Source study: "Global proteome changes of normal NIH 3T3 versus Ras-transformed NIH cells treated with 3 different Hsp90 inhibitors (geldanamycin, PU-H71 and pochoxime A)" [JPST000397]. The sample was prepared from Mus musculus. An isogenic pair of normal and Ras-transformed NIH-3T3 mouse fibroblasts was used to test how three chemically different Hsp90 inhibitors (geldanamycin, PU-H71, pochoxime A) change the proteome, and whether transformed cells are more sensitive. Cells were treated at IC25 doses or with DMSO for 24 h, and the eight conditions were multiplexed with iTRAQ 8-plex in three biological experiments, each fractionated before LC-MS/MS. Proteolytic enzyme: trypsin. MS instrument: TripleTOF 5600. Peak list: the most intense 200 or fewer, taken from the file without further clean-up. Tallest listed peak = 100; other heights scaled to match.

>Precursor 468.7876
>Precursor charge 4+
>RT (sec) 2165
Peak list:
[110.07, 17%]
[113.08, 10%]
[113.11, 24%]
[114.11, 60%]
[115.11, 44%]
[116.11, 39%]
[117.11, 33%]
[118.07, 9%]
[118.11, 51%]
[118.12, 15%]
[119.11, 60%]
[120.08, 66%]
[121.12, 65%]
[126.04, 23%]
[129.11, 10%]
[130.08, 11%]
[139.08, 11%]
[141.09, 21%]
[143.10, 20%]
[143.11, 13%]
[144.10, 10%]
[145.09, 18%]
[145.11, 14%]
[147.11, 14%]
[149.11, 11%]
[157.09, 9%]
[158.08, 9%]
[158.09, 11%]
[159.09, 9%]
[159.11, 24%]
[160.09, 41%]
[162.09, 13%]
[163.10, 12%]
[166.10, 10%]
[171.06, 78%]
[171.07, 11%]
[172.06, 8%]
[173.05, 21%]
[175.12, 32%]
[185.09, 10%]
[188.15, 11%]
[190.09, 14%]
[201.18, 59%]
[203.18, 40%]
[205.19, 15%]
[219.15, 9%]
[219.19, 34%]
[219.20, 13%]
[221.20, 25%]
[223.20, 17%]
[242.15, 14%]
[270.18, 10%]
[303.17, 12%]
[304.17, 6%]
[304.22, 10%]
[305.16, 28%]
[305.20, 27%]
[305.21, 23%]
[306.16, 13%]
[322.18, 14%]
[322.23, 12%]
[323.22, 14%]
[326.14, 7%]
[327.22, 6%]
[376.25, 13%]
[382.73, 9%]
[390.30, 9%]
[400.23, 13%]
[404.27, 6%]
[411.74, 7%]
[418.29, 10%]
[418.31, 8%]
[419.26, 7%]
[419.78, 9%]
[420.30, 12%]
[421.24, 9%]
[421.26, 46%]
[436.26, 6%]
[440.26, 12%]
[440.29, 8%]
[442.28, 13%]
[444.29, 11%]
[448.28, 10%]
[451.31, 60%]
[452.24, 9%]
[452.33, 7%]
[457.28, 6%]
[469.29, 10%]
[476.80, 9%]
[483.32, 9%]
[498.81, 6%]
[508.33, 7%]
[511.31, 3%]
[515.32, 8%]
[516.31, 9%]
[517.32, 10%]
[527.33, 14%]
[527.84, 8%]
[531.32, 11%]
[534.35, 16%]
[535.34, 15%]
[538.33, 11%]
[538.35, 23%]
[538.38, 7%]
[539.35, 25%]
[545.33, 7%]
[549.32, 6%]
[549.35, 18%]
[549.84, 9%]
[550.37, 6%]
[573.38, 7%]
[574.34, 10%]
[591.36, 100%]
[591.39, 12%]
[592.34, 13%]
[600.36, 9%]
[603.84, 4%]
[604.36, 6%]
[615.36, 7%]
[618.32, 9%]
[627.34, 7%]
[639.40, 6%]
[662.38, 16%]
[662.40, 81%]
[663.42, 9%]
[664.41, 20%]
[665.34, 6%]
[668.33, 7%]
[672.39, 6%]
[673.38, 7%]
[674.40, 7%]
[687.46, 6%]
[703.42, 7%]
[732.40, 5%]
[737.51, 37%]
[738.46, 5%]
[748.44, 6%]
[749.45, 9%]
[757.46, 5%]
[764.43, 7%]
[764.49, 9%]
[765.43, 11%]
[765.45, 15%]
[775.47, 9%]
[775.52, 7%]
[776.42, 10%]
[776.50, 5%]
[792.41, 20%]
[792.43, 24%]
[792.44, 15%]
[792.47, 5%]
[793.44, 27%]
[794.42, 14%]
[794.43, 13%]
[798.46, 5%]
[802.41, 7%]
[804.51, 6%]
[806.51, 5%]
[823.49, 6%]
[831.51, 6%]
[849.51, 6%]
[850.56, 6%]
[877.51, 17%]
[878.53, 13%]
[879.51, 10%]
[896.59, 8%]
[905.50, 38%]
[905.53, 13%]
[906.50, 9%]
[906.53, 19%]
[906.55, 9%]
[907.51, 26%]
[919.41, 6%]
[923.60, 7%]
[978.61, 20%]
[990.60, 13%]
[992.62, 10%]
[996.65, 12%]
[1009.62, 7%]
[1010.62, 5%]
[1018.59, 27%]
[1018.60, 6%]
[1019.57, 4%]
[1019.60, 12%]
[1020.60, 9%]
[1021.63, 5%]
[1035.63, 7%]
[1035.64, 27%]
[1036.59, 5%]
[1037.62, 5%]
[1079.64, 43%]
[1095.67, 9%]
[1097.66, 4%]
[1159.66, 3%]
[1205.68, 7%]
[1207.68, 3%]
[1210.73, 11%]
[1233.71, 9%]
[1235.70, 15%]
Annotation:
y1 +R: 175.12
y2 +F: 322.18
y3 +V: 421.26
y4 +L: 534.35
y5 +G: 591.36
y6 +A: 662.40
b1 +[iTRAQ8plex]-K[iTRAQ8plex]: 737.51
b4 +TGT: 996.65
b5²⁺ +T: 549.35
y1-NH3: 158.09
y2-NH3: 305.16
y4-NH3: 517.32
y5-NH3: 574.34
b4-H2O: 978.61
internal IAG: 242.15
reporter: 113.11
reporter: 114.11
reporter: 115.11
reporter: 116.11
reporter: 117.11
reporter: 118.11
reporter: 118.12
reporter: 119.11
reporter: 121.12
Ranking:
1. [iTRAQ8plex]-K[iTRAQ8plex]TGTTIAGLVFR (highly likely, 90%)
Mods: an iTRAQ 8-plex tag on the N-terminus and an iTRAQ 8-plex tag on K1 | Formula: C71[13C]14H146N22[15N]2O22 | Theoretical neutral mass: 1871.1454 Da | Mass error: -12.9 ppm | Matched intensity: 27% | Source protein: Proteasome subunit beta type-10 (Psmb10, O35955) | Protein positions: 37-48 | Measured neutral mass: 1871.121 Da | Order not shown by the fragments: T2-T4